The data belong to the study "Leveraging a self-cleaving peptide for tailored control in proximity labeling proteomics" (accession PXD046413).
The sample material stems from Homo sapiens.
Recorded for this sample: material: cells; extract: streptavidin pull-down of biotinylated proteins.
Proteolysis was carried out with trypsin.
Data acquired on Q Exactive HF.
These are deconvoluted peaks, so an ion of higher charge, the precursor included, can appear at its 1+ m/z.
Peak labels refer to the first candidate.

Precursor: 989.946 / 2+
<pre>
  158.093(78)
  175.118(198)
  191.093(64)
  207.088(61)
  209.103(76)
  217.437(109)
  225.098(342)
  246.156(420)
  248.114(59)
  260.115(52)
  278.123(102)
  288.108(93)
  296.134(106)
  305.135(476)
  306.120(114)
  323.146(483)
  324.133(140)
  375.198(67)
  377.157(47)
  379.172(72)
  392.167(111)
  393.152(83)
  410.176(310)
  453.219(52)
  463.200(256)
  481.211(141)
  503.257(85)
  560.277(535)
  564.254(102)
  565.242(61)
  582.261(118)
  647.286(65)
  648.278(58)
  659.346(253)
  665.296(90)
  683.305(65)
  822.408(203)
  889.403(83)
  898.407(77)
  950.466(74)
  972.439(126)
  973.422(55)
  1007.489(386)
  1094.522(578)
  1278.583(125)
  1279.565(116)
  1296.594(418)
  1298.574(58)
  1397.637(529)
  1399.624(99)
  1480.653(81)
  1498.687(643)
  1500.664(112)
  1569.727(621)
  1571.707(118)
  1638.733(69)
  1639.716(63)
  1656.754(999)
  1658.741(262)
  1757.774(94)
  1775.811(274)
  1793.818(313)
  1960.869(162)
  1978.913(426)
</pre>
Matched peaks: y17 = 1656.75; b3 = 323.15; b13 = 1399.62; y17-H2O = 1638.73; y17-NH3 = 1639.72; b3-H2O = 305.14; b3-NH3 = 306.12; b9-H2O = 1007.49
Suggested sequence: HGQPKM[Oxidation]SRSASESASSSGTA
Probability correct: 60%
Could also be: none of these (40%)
Neutral mass: 1977.877 Da